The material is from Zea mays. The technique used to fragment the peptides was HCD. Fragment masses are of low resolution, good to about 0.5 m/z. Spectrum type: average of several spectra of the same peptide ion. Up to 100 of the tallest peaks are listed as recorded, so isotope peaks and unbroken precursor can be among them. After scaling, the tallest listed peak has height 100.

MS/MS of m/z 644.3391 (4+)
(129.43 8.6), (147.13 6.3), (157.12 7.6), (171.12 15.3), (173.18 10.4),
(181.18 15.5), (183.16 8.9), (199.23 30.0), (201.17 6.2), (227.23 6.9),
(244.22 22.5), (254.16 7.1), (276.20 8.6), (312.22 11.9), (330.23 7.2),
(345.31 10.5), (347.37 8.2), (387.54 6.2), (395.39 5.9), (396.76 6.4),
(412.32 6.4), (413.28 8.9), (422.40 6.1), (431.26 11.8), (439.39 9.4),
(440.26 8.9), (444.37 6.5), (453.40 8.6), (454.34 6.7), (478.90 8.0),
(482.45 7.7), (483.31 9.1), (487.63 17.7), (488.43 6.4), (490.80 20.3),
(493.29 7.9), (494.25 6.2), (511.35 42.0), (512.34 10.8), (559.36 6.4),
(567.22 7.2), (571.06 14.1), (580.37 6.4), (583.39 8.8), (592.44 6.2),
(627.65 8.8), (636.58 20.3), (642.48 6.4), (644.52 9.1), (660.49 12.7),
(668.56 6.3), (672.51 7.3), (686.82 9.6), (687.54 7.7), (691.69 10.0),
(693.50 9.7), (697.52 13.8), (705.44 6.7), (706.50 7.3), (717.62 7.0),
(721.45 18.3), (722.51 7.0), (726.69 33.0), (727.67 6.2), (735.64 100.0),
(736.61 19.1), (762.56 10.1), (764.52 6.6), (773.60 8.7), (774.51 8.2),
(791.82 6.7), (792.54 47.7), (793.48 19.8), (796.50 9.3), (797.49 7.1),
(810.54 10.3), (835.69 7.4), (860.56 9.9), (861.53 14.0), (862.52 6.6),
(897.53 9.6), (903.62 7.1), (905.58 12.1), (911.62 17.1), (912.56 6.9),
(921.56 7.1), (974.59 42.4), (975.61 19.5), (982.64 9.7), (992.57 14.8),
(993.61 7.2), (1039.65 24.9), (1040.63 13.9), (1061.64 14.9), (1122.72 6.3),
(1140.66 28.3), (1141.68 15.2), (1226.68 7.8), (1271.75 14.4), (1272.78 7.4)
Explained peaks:
147.13 y1
173.18 y3 2+
227.23 y2-NH3
244.22 y2
345.31 y3
412.32 a4
453.40 b9 2+
482.45 y4
483.31 a5
490.80 y14 3+
493.29 b5-H2O
511.35 b5
512.34 b5 isotope
571.06 y11 2+
580.37 a6
583.39 y5
636.58 y12 2+
686.82 y13 2+
693.50 a7
697.52 y6
721.45 b7
722.51 b7 isotope
726.69 y14-H2O 2+
735.64 y14 2+
764.52 a8
792.54 b8
810.54 y7
835.69 y16 2+
905.58 b9
911.62 y8
912.56 y8 isotope
974.59 b10-H2O
982.64 y9
992.57 b10
993.61 b10 isotope
1039.65 y10
1040.63 y10 isotope
1122.72 y11-H2O
1140.66 y11
1141.68 y11 isotope
1271.75 y12
1272.78 y12 isotope
Sequences that fit:
- TNSHAPLALSLPTMTGATLNTHTPK (confident, 99%)
Chemical formula: C111H184N32O36S | Theoretical neutral mass: 2573.3272 Da | Cleavages seen: 19 of 24 | Order not shown by the fragments: T1-A5, P6-L7